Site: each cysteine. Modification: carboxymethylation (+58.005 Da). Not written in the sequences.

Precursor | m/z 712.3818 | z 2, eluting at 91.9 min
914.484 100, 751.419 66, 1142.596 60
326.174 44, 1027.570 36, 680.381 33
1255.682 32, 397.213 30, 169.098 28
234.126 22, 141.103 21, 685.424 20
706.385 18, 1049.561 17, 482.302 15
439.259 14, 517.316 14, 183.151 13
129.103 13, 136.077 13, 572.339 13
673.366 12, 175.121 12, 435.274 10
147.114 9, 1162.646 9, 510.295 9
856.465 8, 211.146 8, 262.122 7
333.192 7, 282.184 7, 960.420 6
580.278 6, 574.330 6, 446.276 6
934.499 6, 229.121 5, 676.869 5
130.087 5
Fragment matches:
914.484 → y8
751.419 → y7
1142.596 → y10
326.174 → int. PLD
1027.570 → y9
680.381 → y6
1255.682 → y11
397.213 → b4
169.098 → b2
141.103 → a2
482.302 → a5
439.259 → int. PLDL
517.316 → y5
183.151 → int. PL-28
136.077 → imm. Y
673.366 → b6
175.121 → y1
510.295 → b5
211.146 → int. PL
333.192 → y3
282.184 → b3
446.276 → y4
229.121 → int. LD
676.869 → y12^2
First choice: APLDLYAYALASR
How sure: confident
Modifications: none
Elemental formula: C66H102N16O19
Precursor error: -1.2 ppm
Bond coverage: 11 of 12
Measured neutral mass: 1422.749 Da
Order not shown by the fragments: A11-S12

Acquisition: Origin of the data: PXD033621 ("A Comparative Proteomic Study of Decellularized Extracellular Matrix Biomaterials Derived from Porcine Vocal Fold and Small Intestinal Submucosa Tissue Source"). The sample was sourced from Sus scrofa. Sample details: material: small intestinal submucosa; treatment: decellularized (commercial). The digestion used trypsin. Instrument | Orbitrap Fusion.